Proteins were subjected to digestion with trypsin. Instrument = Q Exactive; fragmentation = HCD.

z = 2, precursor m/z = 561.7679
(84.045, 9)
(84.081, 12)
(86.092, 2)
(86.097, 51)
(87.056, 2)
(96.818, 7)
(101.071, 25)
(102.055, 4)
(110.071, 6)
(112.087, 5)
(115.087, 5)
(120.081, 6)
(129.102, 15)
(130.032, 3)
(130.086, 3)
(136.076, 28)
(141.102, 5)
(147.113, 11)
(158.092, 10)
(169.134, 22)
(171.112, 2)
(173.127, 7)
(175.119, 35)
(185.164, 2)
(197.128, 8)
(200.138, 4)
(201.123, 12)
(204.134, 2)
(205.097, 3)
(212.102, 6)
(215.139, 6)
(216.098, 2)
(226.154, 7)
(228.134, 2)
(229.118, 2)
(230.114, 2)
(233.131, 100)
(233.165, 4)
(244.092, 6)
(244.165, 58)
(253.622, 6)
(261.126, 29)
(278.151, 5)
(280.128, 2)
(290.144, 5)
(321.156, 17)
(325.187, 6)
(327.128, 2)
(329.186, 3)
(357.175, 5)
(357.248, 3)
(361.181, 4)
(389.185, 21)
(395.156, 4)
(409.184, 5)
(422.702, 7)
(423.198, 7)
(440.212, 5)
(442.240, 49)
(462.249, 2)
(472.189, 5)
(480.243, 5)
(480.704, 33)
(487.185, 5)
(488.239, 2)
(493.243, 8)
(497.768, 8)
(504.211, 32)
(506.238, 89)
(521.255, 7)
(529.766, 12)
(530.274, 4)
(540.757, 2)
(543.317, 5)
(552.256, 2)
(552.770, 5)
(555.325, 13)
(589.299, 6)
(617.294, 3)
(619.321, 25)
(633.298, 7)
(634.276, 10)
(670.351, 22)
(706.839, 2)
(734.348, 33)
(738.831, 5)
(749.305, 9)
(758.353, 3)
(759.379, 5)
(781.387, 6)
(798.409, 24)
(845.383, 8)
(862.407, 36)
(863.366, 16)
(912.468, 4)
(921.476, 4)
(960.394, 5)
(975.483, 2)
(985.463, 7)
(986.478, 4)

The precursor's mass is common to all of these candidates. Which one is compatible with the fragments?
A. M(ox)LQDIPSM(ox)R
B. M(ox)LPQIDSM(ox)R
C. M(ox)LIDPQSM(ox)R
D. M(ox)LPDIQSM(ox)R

A

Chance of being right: 99%
Identified fragments: {"84.045": "imm(Q-NH3)", "86.097": "imm(L/I)", "101.071": "imm(Q)", "112.087": "imm(R-NH3)", "158.092": "y1-NH3", "175.119": "y1", "197.128": "b2-CH4SO", "201.123": "int. DI-CO", "216.098": "int. QD-CO", "229.118": "int. DI", "233.131": "a2", "244.092": "int. QD", "253.622": "y4^2", "261.126": "b2", "325.187": "b3-CH4SO", "357.175": "int. LQD", "389.185": "b3", "409.184": "y3", "422.702": "y7-H2O^2", "440.212": "b4-CH4SO", "442.240": "y4-CH4SO", "487.185": "b4-NH3", "504.211": "b4", "506.238": "y4", "529.766": "p-CH4SO^2", "555.325": "y5-CH4SO", "589.299": "a5", "617.294": "b5", "619.321": "y5", "670.351": "y6-CH4SO", "734.348": "y6", "798.409": "y7-CH4SO", "845.383": "y7-NH3", "862.407": "y7", "975.483": "y8"}